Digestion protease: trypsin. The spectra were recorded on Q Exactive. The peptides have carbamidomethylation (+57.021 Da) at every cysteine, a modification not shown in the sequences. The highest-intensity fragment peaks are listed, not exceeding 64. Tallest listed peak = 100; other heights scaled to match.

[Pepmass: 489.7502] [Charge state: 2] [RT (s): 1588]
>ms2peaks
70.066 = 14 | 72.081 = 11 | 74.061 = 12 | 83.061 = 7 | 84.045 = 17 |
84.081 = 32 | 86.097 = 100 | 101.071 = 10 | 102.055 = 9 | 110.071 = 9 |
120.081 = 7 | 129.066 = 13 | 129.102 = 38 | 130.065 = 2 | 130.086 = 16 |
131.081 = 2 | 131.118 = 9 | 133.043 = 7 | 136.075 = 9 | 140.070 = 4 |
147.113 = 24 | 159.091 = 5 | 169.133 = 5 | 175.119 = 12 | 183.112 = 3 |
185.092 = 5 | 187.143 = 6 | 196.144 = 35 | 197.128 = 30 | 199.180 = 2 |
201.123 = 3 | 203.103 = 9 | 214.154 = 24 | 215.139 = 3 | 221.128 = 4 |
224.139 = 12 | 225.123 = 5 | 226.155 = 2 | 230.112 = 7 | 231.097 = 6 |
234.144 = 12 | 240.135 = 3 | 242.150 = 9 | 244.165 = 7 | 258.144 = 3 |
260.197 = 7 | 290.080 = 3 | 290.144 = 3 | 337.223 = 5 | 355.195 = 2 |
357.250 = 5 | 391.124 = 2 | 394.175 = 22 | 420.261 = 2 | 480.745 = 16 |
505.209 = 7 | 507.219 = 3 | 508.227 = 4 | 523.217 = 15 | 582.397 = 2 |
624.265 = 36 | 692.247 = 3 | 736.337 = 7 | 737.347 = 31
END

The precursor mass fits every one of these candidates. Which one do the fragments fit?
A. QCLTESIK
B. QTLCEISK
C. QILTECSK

Best fit: C

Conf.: high, 99%
What each peak is: 74.061 is imm(T) | 84.045 is imm(E-H2O) | 84.081 is imm(K-NH3) | 86.097 is imm(L/I) | 101.071 is a1 | 102.055 is imm(E) | 129.102 is y1-H2O | 130.086 is y1-NH3 | 133.043 is imm(C(cam)) | 147.113 is y1 | 187.143 is LT-CO internal | 197.128 is LT-H2O internal | 203.103 is TE-CO internal | 214.154 is a2 | 215.139 is LT internal | 224.139 is b2-H2O | 225.123 is b2-NH3 | 231.097 is TE internal | 234.144 is y2 | 242.150 is b2 | 290.080 is EC internal | 337.223 is b3-H2O | 394.175 is y3 | 480.745 is p-H2O 2+ | 505.209 is y4-H2O | 523.217 is y4 | 624.265 is y5 | 737.347 is y6